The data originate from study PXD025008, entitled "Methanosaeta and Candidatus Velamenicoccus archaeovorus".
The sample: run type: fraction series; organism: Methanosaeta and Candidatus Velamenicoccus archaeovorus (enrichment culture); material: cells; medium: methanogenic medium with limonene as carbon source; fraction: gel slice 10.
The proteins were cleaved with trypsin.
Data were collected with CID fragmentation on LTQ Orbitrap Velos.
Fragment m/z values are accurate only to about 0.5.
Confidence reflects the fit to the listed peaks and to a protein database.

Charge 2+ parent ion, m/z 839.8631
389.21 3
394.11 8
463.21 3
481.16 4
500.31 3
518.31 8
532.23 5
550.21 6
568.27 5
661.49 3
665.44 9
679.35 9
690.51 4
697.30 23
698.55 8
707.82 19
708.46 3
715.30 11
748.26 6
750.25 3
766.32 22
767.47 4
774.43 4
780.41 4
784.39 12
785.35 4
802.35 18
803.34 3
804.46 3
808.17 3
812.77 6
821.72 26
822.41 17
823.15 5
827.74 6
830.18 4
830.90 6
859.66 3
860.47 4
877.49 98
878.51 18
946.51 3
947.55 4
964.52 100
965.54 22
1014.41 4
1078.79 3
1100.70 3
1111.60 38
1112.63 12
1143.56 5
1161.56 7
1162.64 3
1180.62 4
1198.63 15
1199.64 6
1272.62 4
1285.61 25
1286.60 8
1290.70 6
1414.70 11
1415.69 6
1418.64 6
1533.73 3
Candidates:
* TYESSFSPDFEQNK 0.99
Modifications: none | Chemical formula: C74H103N17O28 | Precursor mass error: -2.5 ppm | Backbone bonds with an ion: 11 of 13 | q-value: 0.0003 | Measured neutral mass: 1677.712 Da
Explained peaks:
389.21 3 y3
394.11 8 b3
463.21 3 b4-H2O
481.16 4 b4
500.31 3 y4-H2O
518.31 8 y4
532.23 5 ?
550.21 6 b5-H2O
568.27 5 b5
661.49 3 ?
665.44 9 y5
679.35 9 ?
690.51 4 ?
697.30 23 b6-H2O
698.55 8 ?
707.82 19 y12++
708.46 3 ?
715.30 11 b6
748.26 6 ?
750.25 3 ?
766.32 22 ?
767.47 4 ?
774.43 4 a7
780.41 4 y6
784.39 12 b7-H2O
785.35 4 b7-H2O isotope
802.35 18 b7
803.34 3 b7 isotope
804.46 3 ?
808.17 3 ?
812.77 6 ?
821.72 26 ?
822.41 17 ?
823.15 5 ?
827.74 6 ?
830.18 4 ?
830.90 6 p-H2O++
859.66 3 ?
860.47 4 y7-NH3
877.49 98 y7
878.51 18 y7 isotope
946.51 3 y8-H2O
947.55 4 y8-NH3
964.52 100 y8
965.54 22 y8 isotope
1014.41 4 b9
1078.79 3 ?
1100.70 3 ?
1111.60 38 y9
1112.63 12 y9 isotope
1143.56 5 b10-H2O
1161.56 7 b10
1162.64 3 b10 isotope
1180.62 4 y10-H2O
1198.63 15 y10
1199.64 6 y10 isotope
1272.62 4 b11-H2O
1285.61 25 y11
1286.60 8 y11 isotope
1290.70 6 b11
1414.70 11 y12
1415.69 6 y12 isotope
1418.64 6 b12
1533.73 3 ?